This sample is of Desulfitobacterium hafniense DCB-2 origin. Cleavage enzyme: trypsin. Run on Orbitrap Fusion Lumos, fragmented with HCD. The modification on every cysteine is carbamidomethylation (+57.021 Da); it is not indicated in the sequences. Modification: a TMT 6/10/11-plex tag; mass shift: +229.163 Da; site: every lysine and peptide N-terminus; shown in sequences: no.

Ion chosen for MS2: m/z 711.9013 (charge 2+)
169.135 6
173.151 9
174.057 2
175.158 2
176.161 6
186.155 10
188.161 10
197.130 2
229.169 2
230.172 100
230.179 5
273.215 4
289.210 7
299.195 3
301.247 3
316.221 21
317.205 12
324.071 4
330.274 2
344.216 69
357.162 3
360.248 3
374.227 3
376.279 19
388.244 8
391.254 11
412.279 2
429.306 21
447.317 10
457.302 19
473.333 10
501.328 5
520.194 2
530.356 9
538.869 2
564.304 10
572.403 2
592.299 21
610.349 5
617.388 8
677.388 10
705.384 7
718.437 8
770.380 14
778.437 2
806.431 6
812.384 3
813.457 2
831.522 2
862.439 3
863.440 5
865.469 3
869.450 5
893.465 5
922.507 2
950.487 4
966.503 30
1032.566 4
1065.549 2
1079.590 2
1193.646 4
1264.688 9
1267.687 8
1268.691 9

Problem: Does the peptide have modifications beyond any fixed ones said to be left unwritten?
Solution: Yes, it has dioxidation on M6.

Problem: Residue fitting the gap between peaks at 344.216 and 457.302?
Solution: A residue mass of 113.084, that of leucine or isoleucine (L/I), matches the observed gap of 113.086.

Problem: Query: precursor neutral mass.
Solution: 1421.788 Da, obtained as 2 × (m/z − 1.00728).

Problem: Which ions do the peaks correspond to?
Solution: 376.279 is y1 +K | 447.317 is y2 +A | 610.349 is y3 +M(diox) | 770.380 is y4 +C | 869.450 is y5 +V | 966.503 is y6 +P | 1079.590 is y7 +I | 344.216 is b1 +N | 457.302 is b2 +I | 813.457 is b5 +PVC | 316.221 is a1 | 429.306 is a2 | 357.162 is int(PVC) | 520.194 is int(PVCM(diox)) | 230.172 is intact tag

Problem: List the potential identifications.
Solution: NIPVCM(diox)AK
Confidence: 90%
Other candidates: none